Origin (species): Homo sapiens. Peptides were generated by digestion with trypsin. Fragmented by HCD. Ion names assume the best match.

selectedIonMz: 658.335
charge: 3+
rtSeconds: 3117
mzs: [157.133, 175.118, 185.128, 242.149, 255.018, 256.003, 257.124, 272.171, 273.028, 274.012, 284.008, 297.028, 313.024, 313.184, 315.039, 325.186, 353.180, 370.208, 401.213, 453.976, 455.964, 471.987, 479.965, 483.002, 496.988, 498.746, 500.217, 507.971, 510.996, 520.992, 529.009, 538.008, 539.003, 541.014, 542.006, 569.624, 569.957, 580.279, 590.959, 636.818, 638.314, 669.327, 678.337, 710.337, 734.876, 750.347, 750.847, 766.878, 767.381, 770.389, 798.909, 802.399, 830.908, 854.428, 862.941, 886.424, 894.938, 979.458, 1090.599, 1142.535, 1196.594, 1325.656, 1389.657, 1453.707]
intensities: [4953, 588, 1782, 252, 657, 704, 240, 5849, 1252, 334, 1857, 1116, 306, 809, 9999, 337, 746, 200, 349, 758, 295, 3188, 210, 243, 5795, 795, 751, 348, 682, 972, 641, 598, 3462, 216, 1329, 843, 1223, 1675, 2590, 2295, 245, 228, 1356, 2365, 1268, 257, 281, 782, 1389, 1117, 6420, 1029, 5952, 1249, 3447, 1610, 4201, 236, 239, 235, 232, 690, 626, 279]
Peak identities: 175.12 -> y1; 272.17 -> y2; 401.21 -> y3; 498.75 -> y7(2+); 580.28 -> y8(2+); 636.82 -> y9(2+); 710.34 -> y10(2+); 766.88 -> y11(2+); 802.40 -> y12(2+); 830.91 -> y13(2+); 894.94 -> y14(2+); 185.13 -> b2; 313.18 -> b3; 370.21 -> b4; 669.33 -> y5-17; 979.46 -> y7-17; 678.34 -> y10-64(2+); 734.88 -> y11-64(2+); 798.91 -> y13-64(2+); 862.94 -> y14-64(2+); 886.42 -> y14-17(2+); 353.18 -> b4-17; 157.13 -> a2; 242.15 -> internal GAL; 257.12 -> internal QGA; 767.38 -> y11(2+) 13C
Peptide: ALQGALM[Oxidation]IYFYREEPR (very strong)
PTMs: oxidation on M7 | Formula: C90H137N23O25S | Intensity explained: 52% | Protein match: Tryptophan 2,3-dioxygenase (TDO2, P48775) | Species: Homo sapiens | Observed mass: 1971.983 Da | Order not fixed by the main ion series: A1-L2, F10-E13